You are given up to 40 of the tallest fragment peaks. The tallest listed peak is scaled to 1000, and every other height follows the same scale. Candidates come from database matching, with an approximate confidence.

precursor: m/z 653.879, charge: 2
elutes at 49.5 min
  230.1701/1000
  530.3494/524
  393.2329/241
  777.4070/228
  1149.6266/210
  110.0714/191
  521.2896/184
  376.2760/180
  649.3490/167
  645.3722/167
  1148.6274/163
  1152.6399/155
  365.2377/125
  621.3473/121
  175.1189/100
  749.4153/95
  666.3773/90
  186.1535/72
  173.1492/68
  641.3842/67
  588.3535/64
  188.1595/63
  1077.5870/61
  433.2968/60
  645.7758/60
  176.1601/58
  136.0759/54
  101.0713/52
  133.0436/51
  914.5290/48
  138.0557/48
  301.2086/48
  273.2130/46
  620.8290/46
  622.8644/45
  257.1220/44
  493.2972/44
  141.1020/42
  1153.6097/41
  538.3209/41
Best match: (+229.16)-YQQQPGK(+229.16) (0.99)
Calculated monoisotopic mass: 1305.7447 Da | Bonds covered: 6 of 6 | Neutral mass: 1305.743 Da | Order taken from the database: none
Assigned peaks: {"230.1701": "intact tag", "530.3494": "y(3)", "393.2329": "b(1)", "777.4070": "b(4)", "521.2896": "b(2)", "376.2760": "y(1)", "649.3490": "b(3)", "645.3722": "p-17^2", "365.2377": "a(1)", "749.4153": "a(4)", "641.3842": "y(4)-17", "433.2968": "y(2)", "136.0759": "imm(Y)", "101.0713": "imm(Q)", "914.5290": "y(6)", "257.1220": "QQ internal", "493.2972": "a(2)"}

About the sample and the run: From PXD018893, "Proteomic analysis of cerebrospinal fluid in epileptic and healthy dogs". The sample is from Canis lupus familiaris. Recorded for this sample: material: cerebrospinal fluid. The proteins were cleaved with trypsin. The mass spectrometer was Q Exactive Plus.